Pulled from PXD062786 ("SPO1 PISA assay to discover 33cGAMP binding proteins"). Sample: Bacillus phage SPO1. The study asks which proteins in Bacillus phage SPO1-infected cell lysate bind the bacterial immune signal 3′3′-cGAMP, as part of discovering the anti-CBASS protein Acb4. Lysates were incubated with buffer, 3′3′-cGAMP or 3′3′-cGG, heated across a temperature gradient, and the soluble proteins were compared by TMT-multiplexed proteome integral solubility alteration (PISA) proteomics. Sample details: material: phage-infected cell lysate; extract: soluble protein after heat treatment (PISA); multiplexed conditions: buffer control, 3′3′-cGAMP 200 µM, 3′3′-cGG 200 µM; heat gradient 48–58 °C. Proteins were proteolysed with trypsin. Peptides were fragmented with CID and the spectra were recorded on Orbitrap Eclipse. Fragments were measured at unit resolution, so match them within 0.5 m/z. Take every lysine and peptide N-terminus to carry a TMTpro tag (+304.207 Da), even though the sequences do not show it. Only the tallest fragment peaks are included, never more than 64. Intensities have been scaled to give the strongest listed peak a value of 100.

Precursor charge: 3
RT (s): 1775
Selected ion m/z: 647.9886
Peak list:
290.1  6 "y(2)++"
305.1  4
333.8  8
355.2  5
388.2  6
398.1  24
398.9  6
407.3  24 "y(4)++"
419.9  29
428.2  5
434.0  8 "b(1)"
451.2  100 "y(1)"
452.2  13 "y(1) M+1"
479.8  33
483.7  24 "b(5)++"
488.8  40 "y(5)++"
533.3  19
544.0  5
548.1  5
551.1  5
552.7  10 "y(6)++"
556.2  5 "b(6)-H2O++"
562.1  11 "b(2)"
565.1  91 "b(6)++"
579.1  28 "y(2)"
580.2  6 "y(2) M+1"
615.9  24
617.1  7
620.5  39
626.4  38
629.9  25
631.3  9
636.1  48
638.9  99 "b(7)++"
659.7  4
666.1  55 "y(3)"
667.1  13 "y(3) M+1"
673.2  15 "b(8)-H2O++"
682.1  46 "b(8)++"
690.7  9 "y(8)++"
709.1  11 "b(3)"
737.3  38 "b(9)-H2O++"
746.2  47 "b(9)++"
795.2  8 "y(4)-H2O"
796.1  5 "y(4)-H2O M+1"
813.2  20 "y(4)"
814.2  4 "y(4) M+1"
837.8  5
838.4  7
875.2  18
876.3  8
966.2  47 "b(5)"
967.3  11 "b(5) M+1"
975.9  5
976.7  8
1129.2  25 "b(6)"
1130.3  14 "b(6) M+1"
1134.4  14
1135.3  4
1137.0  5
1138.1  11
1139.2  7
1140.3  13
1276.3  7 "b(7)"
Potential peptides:
#1 EQM(+15.99)EQYM(+15.99)SQK, probability 99%
Modifications: oxidation on M3 and oxidation on M7
Bonds covered: 9 of 9
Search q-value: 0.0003